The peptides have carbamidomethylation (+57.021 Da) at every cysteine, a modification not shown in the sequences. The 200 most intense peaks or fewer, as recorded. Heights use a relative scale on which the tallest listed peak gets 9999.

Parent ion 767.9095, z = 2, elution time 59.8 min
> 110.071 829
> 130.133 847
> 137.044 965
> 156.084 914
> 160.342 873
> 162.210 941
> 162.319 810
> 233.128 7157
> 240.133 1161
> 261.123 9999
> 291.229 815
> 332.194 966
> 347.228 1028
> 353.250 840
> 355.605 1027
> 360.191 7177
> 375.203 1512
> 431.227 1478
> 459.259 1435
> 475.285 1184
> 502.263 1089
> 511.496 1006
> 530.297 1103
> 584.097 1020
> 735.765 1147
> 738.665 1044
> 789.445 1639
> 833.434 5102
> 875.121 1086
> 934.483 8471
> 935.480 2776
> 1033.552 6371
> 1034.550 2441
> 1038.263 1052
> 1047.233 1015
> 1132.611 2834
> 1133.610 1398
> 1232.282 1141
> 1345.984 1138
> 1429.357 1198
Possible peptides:
* AAPYVVTGSVDQTVK (confident, 99%)
Modifications: none | Monoisotopic mass: 1533.8039 Da | Precursor mass error: +0.4 ppm | Explained intensity: 51% | Bond coverage: 7 of 14 | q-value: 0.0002 | Protein: Lissencephaly-1 homolog (pafah1b1, A0A671X6F5) | Protein's organism: Sparus aurata
Peak identities:
mz,ion
240.133,b3
347.228,y3
360.191,internal PYV
431.227,internal APYV
459.259,internal PYVV
475.285,y4
502.263,b5
833.434,y8
934.483,y9
935.480,y9 isotope
1033.552,y10
1034.550,y10 isotope
1132.611,y11
1133.610,y11 isotope

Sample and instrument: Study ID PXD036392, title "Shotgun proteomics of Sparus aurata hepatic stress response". Sample organism: Sparus aurata. Experimental condition: material: liver; trial: hypoxia; time: 48 h. Digestion enzyme: trypsin. The spectra were recorded on Q Exactive.